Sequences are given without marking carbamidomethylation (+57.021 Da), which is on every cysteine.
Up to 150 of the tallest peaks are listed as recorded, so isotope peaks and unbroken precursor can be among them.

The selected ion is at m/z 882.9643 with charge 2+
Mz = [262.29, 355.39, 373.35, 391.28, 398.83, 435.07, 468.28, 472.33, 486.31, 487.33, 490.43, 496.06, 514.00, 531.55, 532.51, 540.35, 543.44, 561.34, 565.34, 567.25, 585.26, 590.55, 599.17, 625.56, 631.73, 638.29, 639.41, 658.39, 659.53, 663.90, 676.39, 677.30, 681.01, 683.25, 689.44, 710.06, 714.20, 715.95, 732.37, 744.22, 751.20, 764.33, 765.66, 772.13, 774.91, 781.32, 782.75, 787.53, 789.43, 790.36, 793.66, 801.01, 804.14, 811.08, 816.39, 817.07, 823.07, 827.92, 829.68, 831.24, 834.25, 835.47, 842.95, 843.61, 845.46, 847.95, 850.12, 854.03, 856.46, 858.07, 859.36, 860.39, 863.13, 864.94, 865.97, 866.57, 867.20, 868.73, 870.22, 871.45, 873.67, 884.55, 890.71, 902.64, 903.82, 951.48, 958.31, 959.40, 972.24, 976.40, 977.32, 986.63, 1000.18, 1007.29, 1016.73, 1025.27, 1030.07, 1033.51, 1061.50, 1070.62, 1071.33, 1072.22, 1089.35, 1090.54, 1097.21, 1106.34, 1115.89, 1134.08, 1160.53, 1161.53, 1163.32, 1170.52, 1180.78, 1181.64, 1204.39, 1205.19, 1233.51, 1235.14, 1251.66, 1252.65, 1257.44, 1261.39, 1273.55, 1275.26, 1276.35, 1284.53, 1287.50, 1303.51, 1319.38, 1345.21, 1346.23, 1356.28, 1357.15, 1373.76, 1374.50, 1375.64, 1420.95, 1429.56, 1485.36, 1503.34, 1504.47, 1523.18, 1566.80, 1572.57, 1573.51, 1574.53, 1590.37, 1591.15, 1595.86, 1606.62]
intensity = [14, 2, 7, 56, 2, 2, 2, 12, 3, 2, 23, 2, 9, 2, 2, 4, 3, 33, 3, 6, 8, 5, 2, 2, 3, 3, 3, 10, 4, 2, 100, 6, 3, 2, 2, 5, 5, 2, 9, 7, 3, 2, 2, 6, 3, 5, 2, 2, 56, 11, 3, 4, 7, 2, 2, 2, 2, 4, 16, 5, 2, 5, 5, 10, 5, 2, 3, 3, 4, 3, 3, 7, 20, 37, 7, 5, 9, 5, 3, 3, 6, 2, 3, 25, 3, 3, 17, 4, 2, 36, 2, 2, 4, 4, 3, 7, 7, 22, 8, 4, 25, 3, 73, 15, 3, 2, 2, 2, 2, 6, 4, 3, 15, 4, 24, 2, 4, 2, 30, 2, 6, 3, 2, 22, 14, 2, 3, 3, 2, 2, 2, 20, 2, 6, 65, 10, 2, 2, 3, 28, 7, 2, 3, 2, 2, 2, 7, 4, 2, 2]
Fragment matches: 262.29: y2 +SR; 391.28: y3 +E; 490.43: y4 +V; 561.34: y5 +A; 676.39: y6 +D; 789.43: y7 +I; 902.64: y8 +L; 1033.51: y9 +M; 1180.78: y10 +F; 1251.66: y11 +A; 1566.80: y14 +DTV; 585.26: b6; 732.37: b7 +F; 976.40: b9 +ML; 1089.35: b10 +I; 1374.50: b13 +DAV; 472.33: y4-H2O; 658.39: y6-H2O; 567.25: b6-H2O; 845.46: b8-H2O; 486.31: a5; 659.53: y6-H2O 13C; 677.30: y6 13C; 790.36: y7 13C; 903.82: y8 13C; 977.32: b9 13C; 1090.54: b10 13C; 1181.64: y10 13C; 1252.65: y11 13C; 1375.64: b13 13C
Proposed peptide: VVDTVAFMLIDAVESR
Probability correct: 0.99
Molecular formula: C78H129N19O25S
Matched intensity: 52%
From protein: UVI-1 protein (BN1708_005060, A0A0G4MD48)

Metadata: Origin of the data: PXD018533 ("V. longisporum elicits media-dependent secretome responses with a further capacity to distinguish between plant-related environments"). Taxon: Verticillium longisporum. Recorded for this sample: strain: Vl43; material: culture supernatant (exoproteome); medium: simulated xylem medium; time: 4 days in test medium after 4 days pre-culture. Proteins were proteolysed with trypsin. These are CID spectra acquired on LTQ Orbitrap Velos. Fragment tolerance: 0.5 m/z.